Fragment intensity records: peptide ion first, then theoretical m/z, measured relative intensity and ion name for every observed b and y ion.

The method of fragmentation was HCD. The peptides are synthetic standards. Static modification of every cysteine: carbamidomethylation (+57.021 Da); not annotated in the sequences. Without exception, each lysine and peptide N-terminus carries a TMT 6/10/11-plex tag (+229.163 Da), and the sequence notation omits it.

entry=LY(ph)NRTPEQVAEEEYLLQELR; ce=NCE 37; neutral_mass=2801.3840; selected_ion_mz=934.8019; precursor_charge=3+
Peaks
(175.119 87) <y1>
(288.203 100) <y2>
(343.254 44) <b1>
(417.246 11) <y3>
(428.718 35) <b4++>
(479.241 13) <b5++>
(545.304 19) <y4>
(586.284 11) <b2>
(592.289 53) <b7++>
(656.318 50) <b8++>
(658.388 38) <y5>
(700.327 12) <b3>
(705.853 33) <b9++>
(741.371 39) <b10++>
(771.472 33) <y6>
(805.893 48) <b11++>
(856.428 16) <b4>
(870.414 53) <b12++>
(923.465 22) <y15++>
(934.536 85) <y7>
(1016.467 59) <b14++>
(1063.578 45) <y8>
(1073.009 38) <b15++>
(1129.551 10) <b16++>
(1192.621 37) <y9>
(1314.643 20) <b19++>
(1321.663 41) <y10>
(1392.701 44) <y11>
(1619.828 16) <y13>
(1845.923 14) <y15>

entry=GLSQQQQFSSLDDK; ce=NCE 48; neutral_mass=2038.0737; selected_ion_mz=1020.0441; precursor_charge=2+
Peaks
(287.192 100) <b1>
(376.276 53) <y1>
(400.276 51) <b2>
(487.308 36) <b3>
(491.303 16) <y2>
(606.330 4) <y3>
(615.366 23) <b4>
(719.414 2) <y4>
(743.425 12) <b5>
(806.446 2) <y5>
(871.484 6) <b6>
(893.478 1) <y6>
(999.542 2) <b7>

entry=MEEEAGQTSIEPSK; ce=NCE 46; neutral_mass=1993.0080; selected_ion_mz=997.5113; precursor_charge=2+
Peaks
(361.211 80) <b1>
(376.276 52) <y1>
(463.308 23) <y2>
(490.253 100) <b2>
(560.361 83) <y3>
(619.296 92) <b3>
(689.403 10) <y4>
(748.339 99) <b4>
(819.376 39) <b5>
(876.397 32) <b6>
(889.519 2) <y6>
(990.567 1) <y7>
(1004.456 23) <b7>
(1105.503 5) <b8>
(1192.535 2) <b9>

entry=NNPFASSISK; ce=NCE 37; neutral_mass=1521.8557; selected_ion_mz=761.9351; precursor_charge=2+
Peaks
(344.213 81) <b1>
(376.276 36) <y1>
(458.256 100) <b2>
(463.308 61) <y2>
(555.309 17) <b3>
(576.392 22) <y3>
(663.424 28) <y4>
(702.377 33) <b4>
(750.456 50) <y5>
(773.414 32) <b5>
(821.493 38) <y6>
(860.446 19) <b6>
(947.478 22) <b7>
(968.561 14) <y7>
(1060.562 10) <b8>
(1065.614 61) <y8>
(1147.594 9) <b9>
(1179.657 13) <y9>

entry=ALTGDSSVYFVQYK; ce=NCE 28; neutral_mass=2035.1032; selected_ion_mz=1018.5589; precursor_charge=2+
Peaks
(301.207 39) <b1>
(376.276 61) <y1>
(414.291 36) <b2>
(515.339 30) <b3>
(539.339 48) <y2>
(572.361 7) <b4>
(667.398 48) <y3>
(687.387 100) <b5>
(766.466 30) <y4>
(774.419 12) <b6>
(861.452 25) <b7>
(913.534 37) <y5>
(960.520 40) <b8>
(1076.598 45) <y6>
(1123.583 27) <b9>
(1175.666 12) <y7>
(1262.698 11) <y8>
(1270.652 24) <b10>
(1349.730 55) <y9>
(1369.720 28) <b11>
(1464.757 10) <y10>
(1497.779 19) <b12>
(1521.779 15) <y11>
(1660.842 10) <b13>
(1735.910 8) <y13>